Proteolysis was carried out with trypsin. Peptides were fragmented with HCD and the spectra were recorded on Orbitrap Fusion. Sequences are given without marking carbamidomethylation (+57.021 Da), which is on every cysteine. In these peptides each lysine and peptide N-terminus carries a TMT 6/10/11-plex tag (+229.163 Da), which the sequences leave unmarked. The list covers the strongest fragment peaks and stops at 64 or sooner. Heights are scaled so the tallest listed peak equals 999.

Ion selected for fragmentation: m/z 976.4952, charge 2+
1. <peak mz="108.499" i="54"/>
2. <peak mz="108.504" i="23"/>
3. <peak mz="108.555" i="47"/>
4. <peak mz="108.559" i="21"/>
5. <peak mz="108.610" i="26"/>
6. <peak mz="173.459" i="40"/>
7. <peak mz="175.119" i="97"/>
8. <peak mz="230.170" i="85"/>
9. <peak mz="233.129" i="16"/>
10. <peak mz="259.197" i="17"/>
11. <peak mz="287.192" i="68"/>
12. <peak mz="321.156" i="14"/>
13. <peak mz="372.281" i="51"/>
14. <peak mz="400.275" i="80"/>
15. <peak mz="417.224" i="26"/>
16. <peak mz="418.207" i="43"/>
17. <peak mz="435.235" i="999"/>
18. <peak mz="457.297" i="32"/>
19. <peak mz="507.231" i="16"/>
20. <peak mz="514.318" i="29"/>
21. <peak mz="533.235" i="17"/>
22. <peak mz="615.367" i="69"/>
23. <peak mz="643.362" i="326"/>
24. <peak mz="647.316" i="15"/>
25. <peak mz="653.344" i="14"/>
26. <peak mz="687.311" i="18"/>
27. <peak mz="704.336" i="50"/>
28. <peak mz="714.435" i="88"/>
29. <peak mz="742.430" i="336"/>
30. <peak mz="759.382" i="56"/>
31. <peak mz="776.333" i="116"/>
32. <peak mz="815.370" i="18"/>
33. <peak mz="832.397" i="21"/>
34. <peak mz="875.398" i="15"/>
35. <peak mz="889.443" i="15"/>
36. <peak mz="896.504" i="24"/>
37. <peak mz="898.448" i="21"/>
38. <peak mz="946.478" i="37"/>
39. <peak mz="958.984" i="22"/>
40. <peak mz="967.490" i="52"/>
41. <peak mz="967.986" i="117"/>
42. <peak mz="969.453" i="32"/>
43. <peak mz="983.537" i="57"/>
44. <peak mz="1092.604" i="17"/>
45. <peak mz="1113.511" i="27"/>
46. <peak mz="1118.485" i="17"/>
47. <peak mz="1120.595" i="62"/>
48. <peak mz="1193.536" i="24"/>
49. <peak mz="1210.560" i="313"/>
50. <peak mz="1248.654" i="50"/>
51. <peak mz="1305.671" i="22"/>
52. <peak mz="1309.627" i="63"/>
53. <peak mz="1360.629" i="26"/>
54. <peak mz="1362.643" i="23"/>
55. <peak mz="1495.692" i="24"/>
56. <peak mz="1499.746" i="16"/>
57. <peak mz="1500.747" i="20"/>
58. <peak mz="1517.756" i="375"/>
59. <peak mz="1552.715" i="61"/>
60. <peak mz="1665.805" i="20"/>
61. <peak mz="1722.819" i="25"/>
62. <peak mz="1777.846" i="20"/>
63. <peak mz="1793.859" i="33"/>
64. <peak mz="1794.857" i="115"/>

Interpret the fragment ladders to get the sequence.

A precursor at m/z 976.4952 with charge 2+ means a neutral mass of 1950.976 Da.

Starting from water plus a proton (19.018), the y series reads from the C-terminus:
y1 175.119: +156.101 = R
y3 435.235: +260.116 = possibly L/I + M(+15.99), or P + Y
y5 647.316: +212.081 = possibly D + P
y6 704.336: +57.020 = G
y7 832.397: +128.061 = Q
y8 969.453: +137.056 = H
y10 1113.511: +144.058 = possibly G + S
y11 1210.560: +97.049 = P
y12 1309.627: +99.067 = V
y? 1495.692: +186.065 = possibly W, or A + D, or E + G
y? 1552.715: +57.023 = G
y? 1665.805: +113.090 = L/I
From the last y ion up to MH+: 286.18 = G with the terminal +229.16

Series: b; read from: N-terminus; start: a proton (1.007):
b1 287.192: +286.185 = G with the terminal +229.16
b2 400.275: +113.083 = L/I
b3 457.297: +57.022 = G
b4 514.318: +57.021 = G
b5 643.362: +129.044 = E
b6 742.430: +99.068 = V
b8 896.504: +154.074 = possibly G + P
b9 983.537: +87.033 = S
b10 1120.595: +137.058 = H
b11 1248.654: +128.059 = Q
b12 1305.671: +57.017 = G
b14 1517.756: +212.085 = possibly D + P
From the last b ion to the whole peptide (MH+ - H2O): 416.22 = a stretch of undetermined residues

From b 896.504, y 1113.511 and the neutral mass: 57.02 = G

So far the sequence reads GLGGEVPGSHQG[gap 212.085][gap 260.116]R, with masses in place of the unread parts. I and L are not distinguished.

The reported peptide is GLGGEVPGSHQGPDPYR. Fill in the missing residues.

PD accounts for the 212.085 gap (calc. 212.080).
PY accounts for the 260.116 gap (calc. 260.116).
The peptide's calculated mass is 1950.975 Da.

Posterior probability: 0.99
Fragment assignments:
ion	m/z
y_1	175.12
cleaved tag	230.17
a_1	259.20
b_1	287.19
y_2-NH3	321.16
a_2	372.28
b_2	400.28
y_3-H2O	417.22
y_3-NH3	418.21
y_3	435.24
b_3	457.30
internal PGSHQ	507.23
b_4	514.32
y_4-NH3	533.24
a_5	615.37
b_5	643.36
y_5	647.32
b_12^2+	653.34
y_6-NH3	687.31
y_6	704.34
a_6	714.44
b_6	742.43
b_14^2+	759.38
y_7-NH3	815.37
y_7	832.40
b_16^2+	889.44
b_8	896.50
parent-H2O^2+	967.49
parent-NH3^2+	967.99
y_8	969.45
b_9	983.54
a_10	1092.60
y_10	1113.51
b_10	1120.60
y_11-NH3	1193.54
y_11	1210.56
b_11	1248.65
b_12	1305.67
y_12	1309.63
y_14	1495.69
b_14-H2O	1499.75
b_14-H2O 13C	1500.75
b_14	1517.76
y_15	1552.72
y_16	1665.81